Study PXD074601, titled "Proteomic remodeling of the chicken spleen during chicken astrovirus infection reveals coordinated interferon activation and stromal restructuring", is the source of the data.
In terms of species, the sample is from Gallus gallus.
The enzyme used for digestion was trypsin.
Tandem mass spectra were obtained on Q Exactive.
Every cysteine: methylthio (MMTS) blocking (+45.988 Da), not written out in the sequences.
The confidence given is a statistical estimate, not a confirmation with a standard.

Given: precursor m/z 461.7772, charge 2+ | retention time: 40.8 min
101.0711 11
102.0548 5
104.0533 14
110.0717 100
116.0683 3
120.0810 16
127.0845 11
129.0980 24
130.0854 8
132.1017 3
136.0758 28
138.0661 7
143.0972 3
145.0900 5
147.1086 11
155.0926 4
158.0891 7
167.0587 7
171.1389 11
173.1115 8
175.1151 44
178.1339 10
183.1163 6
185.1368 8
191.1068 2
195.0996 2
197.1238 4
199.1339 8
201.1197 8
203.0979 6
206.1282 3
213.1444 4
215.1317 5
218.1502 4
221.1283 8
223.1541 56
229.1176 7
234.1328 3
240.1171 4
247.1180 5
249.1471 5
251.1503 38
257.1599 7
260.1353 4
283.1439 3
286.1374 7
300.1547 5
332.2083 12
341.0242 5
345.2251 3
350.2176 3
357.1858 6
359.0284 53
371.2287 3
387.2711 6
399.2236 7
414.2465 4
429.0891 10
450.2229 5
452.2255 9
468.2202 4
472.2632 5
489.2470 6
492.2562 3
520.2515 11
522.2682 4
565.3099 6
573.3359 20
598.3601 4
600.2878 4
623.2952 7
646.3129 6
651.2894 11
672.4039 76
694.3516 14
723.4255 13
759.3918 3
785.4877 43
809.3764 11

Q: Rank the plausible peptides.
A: HLVGEIVR, confident, 99%

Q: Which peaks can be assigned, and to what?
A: {"y3": 387.2711, "y5": 573.3359, "y6": 672.4039, "y7": 785.4877, "b2": 251.1503, "b3": 350.2176, "y2-NH3": 257.1599, "b3-H2O": 332.2083, "a2": 223.1541, "internal VGE": 286.1374, "internal GEI": 300.1547, "internal LVGE": 399.2236, "imm E": 102.0548, "imm H": 110.0717}

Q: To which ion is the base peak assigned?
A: At m/z 110.0717: imm H, corresponding to the immonium ion of histidine.

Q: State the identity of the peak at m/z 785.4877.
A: At m/z 785.4877 the ion is y7, which denotes the last 7 residues (LVGEIVR), charge 1+.

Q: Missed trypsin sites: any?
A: No site was missed.

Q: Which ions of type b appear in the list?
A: b2 and b3.